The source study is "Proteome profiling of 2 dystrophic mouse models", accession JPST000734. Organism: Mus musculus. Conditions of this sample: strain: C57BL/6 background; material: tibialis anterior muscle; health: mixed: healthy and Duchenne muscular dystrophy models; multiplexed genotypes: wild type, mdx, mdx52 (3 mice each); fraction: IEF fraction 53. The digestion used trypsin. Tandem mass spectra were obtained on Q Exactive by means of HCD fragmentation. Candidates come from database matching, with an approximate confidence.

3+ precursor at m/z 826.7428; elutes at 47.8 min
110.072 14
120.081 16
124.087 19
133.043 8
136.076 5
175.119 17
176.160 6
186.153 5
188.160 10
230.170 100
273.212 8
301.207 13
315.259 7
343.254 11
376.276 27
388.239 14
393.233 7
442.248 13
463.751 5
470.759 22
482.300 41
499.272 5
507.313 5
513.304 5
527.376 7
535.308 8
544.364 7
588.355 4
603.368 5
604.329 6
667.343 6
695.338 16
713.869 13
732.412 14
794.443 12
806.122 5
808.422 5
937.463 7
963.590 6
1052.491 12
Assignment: [TMT6plex]-ASFC[Carbamidomethyl]LEDSTC[Carbamidomethyl]DFGNLK[TMT6plex]R (99%)
Formula: C100[13C]8H170N26[15N]2O34S2; Theoretical neutral mass: 2477.2085 Da; Bonds covered: 9 of 16; Protein match: Lysyl oxidase homolog 1 (Loxl1, P97873); Protein positions: 511-527; Organism: Mus musculus; Neutral mass: 2477.207 Da; Residues whose order the peaks leave open: S8-D11, F12-K16
Annotated peaks: 120.08: Imm-F, 133.04: Imm-C(cam), 175.12: y1+, 230.17: intact tag, 273.21: a1+, 301.21: b1+, 388.24: b2+, 482.30: y6++, 507.31: a3+, 535.31: b3+, 667.34: a4+, 695.34: b4+, 713.87: y10++, 808.42: b5+, 937.46: b6+, 963.59: y6+, 1052.49: b7+